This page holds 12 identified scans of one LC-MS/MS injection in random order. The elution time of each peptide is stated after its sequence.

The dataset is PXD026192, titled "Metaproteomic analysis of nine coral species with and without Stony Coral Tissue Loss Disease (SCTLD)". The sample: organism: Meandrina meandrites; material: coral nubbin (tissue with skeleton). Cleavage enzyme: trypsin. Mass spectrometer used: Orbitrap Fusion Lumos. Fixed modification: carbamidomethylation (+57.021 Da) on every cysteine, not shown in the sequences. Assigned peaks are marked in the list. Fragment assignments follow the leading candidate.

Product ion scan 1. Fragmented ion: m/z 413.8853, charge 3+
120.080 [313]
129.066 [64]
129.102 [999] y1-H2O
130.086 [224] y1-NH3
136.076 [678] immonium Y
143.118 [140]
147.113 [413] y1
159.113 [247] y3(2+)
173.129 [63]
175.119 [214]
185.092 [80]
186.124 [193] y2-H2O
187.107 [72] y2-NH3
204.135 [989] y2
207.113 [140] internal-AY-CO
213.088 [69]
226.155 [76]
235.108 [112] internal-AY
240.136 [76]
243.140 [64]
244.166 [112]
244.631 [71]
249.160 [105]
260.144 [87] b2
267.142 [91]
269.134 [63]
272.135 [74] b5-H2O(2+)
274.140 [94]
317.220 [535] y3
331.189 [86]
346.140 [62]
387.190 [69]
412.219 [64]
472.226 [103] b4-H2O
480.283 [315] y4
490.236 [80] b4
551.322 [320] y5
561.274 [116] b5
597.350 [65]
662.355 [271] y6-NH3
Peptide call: MKETAQAYLGK
Confidence: secure, 99%
tR = 25.0 min

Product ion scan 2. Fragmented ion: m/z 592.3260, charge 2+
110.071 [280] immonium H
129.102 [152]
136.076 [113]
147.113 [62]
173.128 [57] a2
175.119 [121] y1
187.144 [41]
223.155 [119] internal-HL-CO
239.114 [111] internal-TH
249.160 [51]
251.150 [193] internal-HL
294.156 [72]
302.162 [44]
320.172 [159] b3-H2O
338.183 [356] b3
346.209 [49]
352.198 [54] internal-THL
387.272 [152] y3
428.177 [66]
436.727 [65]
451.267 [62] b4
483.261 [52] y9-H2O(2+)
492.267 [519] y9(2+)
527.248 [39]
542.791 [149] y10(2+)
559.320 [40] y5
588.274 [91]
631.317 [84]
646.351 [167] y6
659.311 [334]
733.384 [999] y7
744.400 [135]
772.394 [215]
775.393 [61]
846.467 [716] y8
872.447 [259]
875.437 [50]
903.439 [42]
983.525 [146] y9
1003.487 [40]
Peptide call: VTHLSSGDVLR
Confidence: secure, 99%
tR = 26.2 min

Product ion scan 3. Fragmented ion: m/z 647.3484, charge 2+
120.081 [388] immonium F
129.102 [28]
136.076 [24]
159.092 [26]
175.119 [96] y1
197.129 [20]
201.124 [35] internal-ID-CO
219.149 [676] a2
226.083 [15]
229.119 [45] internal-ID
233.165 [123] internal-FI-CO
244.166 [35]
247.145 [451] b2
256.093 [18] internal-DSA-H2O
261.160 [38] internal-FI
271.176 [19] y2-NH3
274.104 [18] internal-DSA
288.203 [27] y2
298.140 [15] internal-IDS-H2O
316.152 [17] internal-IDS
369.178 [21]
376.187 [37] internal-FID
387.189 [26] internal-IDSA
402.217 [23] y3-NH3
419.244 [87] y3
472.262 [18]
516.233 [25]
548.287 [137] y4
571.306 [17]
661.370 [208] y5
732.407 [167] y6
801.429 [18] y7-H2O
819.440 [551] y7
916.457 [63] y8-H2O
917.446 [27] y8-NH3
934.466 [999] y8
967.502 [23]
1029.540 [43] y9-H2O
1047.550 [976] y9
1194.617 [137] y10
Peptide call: VFIDSAIEMLR
Confidence: secure, 99%
tR = 59.5 min

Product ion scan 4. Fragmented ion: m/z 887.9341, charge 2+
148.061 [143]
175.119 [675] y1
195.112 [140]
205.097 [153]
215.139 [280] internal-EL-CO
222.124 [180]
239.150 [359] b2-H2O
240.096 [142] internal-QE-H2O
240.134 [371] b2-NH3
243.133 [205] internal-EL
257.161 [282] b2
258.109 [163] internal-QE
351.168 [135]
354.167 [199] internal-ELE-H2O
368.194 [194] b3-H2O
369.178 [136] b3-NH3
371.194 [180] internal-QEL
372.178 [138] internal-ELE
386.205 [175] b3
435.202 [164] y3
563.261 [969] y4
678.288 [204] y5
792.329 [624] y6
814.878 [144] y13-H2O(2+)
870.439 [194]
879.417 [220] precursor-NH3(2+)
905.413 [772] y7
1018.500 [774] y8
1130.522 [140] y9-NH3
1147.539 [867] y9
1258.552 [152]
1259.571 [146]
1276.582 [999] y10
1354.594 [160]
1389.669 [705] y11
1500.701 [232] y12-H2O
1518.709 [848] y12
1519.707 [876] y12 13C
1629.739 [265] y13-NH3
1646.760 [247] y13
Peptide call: KQELEELLNDQMER
Confidence: secure, 99%
tR = 44.1 min

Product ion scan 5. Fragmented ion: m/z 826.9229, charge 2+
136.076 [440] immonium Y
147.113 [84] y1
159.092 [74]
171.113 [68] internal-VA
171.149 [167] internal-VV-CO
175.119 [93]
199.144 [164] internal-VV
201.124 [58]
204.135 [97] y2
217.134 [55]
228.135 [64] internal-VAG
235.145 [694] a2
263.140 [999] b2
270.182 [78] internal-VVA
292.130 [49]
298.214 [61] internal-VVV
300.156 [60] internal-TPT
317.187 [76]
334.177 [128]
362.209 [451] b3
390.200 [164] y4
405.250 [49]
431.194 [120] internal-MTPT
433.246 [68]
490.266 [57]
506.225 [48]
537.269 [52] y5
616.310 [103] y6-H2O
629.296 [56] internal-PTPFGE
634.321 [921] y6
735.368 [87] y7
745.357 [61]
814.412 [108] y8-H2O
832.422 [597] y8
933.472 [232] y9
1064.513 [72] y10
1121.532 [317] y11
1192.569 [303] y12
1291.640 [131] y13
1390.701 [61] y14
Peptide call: YVVVAGMTPTPFGEGK
Confidence: secure, 99%
tR = 49.3 min

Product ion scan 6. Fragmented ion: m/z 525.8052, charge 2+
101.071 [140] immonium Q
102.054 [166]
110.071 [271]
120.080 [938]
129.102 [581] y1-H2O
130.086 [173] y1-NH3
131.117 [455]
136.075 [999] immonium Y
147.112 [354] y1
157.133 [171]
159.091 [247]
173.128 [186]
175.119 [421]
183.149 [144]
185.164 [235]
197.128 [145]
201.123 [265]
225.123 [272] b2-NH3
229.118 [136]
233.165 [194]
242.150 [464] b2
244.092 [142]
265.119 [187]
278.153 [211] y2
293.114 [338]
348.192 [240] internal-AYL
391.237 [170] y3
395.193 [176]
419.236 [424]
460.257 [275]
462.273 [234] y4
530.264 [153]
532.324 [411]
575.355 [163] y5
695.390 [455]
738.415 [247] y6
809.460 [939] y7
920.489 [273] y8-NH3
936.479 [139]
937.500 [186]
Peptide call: LQAYLALMK
Confidence: secure, 99%
tR = 45.9 min

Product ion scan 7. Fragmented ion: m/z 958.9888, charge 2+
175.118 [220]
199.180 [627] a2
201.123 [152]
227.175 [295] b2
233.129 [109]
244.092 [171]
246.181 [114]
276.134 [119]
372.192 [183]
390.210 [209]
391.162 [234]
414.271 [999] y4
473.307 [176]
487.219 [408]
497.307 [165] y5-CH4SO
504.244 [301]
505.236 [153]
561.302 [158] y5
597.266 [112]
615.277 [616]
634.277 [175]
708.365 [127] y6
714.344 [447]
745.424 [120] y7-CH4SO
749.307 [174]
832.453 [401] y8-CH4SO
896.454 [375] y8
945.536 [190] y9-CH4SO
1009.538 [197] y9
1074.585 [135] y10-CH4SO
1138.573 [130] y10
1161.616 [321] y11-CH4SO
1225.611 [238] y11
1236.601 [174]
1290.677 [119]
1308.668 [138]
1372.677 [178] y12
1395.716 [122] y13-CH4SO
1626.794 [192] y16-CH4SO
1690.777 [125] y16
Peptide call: LISSGSFSEISTFM[+15.9949]PGLK
Confidence: secure, 99%
tR = 54.8 min

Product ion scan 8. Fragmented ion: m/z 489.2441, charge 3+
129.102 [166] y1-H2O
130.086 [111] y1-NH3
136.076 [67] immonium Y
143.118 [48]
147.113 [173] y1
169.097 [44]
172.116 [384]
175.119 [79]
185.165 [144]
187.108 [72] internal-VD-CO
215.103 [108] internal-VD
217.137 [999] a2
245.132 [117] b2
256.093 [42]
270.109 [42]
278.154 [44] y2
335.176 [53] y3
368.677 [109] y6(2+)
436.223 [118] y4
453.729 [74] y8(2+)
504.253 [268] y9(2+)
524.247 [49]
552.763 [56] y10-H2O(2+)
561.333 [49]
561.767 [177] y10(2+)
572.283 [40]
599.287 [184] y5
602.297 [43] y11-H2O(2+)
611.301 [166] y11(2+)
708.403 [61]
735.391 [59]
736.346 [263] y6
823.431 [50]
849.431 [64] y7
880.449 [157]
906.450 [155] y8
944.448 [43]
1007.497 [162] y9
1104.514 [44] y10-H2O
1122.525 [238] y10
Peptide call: MIVDTGLHYTGMK
Confidence: secure, 99%
tR = 39.6 min

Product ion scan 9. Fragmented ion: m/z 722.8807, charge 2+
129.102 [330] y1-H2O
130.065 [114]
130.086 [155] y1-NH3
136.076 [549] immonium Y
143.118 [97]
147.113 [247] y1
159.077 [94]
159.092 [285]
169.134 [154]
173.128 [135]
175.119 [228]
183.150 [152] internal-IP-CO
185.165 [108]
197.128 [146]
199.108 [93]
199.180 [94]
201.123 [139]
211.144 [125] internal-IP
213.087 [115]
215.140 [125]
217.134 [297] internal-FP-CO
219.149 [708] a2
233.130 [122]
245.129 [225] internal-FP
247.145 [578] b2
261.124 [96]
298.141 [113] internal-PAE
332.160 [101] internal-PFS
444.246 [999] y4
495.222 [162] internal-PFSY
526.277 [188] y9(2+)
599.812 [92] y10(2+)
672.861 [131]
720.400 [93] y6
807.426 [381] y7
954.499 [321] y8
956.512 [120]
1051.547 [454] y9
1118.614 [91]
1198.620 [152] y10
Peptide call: FVFPFSYIPAEK
Confidence: secure, 99%
tR = 63.0 min

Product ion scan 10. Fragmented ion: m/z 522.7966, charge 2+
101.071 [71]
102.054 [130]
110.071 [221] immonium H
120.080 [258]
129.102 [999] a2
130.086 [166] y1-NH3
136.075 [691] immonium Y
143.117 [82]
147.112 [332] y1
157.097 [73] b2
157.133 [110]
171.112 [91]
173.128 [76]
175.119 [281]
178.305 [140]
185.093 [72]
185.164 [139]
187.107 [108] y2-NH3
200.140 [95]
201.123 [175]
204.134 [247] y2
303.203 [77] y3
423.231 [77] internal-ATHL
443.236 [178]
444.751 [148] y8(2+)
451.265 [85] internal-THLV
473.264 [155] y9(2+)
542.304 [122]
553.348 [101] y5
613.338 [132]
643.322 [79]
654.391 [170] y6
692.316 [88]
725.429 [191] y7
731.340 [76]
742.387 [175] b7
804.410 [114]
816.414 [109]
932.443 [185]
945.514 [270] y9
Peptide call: VGYATHLVGK
Confidence: secure, 99%
tR = 25.0 min

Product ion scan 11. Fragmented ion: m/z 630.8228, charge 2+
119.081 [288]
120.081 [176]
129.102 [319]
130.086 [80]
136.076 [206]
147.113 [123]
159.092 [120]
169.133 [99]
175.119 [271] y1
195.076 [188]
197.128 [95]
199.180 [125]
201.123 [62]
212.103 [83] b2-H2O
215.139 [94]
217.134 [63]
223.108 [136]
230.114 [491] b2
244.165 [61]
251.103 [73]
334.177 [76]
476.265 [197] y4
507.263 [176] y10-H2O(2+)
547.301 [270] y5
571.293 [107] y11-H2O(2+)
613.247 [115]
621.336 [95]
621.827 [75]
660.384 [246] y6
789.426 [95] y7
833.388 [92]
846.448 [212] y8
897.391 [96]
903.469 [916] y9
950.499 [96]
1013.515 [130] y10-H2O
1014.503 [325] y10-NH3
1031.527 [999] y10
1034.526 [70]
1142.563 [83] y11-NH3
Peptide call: TQQGGELAGMLR
Confidence: secure, 99%
tR = 37.9 min

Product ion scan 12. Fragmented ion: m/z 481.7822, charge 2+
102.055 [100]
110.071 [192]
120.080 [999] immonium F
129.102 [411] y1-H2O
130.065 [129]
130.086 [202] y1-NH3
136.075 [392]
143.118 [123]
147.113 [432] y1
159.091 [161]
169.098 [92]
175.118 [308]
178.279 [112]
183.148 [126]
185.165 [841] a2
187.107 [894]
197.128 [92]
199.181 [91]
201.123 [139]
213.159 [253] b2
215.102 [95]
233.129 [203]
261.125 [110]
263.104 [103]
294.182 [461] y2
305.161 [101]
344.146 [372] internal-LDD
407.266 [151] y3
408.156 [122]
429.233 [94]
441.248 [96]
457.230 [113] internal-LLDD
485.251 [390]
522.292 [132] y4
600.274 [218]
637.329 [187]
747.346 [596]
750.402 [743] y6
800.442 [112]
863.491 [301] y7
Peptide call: VLLDDLFK
Confidence: secure, 99%
tR = 57.1 min